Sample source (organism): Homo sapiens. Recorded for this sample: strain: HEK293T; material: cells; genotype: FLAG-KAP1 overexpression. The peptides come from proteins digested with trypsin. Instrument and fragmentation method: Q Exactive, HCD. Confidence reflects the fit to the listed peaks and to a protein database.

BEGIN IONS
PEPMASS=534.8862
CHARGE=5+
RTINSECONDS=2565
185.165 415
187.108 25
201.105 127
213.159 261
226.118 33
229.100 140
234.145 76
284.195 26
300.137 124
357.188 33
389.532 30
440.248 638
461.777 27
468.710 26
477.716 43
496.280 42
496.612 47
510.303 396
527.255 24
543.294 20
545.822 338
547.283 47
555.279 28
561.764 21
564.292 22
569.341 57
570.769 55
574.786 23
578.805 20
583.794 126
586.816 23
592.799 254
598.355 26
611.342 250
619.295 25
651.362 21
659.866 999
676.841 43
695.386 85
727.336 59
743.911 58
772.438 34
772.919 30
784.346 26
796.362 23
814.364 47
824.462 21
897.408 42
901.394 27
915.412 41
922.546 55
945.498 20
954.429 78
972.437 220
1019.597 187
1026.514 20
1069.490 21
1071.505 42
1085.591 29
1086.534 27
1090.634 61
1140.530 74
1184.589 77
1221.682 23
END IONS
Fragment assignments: 234.145 y2, 598.355 y6, 922.546 y9, 461.777 y9++, 1019.597 y10, 510.303 y10++, 1090.634 y11, 545.822 y11++, 1221.682 y12, 611.342 y12++, 659.866 y13++, 440.248 y13+++, 695.386 y14++, 743.911 y15++, 496.280 y15+++, 213.159 b2, 284.195 b3, 569.341 b5, 824.462 b8, 1026.514 b10, 564.292 b11++, 1184.589 b12, 592.799 b12++, 676.841 b14++, 555.279 b11-H2O++, 583.794 b12-H2O++, 185.165 a2, 201.105 int. PM-CO, 226.118 int. GPA, 229.100 int. PM, 300.137 int. APM, 357.188 int. AER, 496.612 y15+++ 13C
Best candidate: IVAERPGTN[+0.9840]STGPAPMAPPRAPGPLSK
Probability: 0.95
PTMs: deamidation on N9
Theoretical neutral mass: 2669.3959 Da
Mass error: -0.5 ppm
Cleavages seen: 15 of 26
From protein: Transcription intermediary factor 1-beta (TRIM28, Q13263)
Position in protein: 408-434
Species: Homo sapiens
Observed mass: 2669.395 Da
Residues the ladder does not order: I1-V2, E4-R5, P6-T8, N9-S10, P19-A21, P22-L25, S26-K27